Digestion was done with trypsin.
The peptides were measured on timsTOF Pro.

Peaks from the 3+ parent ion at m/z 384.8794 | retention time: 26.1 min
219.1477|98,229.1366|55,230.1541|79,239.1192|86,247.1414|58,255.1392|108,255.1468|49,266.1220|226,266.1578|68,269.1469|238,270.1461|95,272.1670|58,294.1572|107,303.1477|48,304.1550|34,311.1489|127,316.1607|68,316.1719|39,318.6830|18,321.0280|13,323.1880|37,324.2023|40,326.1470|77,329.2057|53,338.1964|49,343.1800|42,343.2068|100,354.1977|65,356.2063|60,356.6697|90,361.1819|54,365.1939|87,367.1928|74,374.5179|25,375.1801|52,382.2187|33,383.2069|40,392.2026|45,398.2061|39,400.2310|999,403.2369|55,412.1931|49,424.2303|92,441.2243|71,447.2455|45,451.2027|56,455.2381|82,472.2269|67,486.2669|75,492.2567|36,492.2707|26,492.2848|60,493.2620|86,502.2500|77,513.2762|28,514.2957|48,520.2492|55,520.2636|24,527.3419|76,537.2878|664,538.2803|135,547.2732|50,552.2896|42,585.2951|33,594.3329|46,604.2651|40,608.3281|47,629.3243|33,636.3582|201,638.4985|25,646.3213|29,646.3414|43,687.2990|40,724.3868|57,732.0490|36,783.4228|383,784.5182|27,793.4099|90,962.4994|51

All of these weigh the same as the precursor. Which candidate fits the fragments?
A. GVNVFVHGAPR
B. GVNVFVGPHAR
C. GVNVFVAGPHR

Choose A, GVNVFVHGAPR. Series b and y, matched ions: 8 for A, 5 for B and 5 for C.

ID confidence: almost certain, 99%
Fragment assignments:
mz,ion
272.17,y2
343.21,y3
400.23,y4
537.29,y5
269.15,y5++
636.36,y6
318.68,y6++
783.42,y7
255.15,y2-NH3
382.22,y4-H2O
383.21,y4-NH3
520.26,y5-NH3
793.41,b8-NH3
219.15,int. VF-CO
247.14,int. VF
266.12,int. HGA
294.16,int. VHG
365.19,int. VHGA
441.22,int. FVHG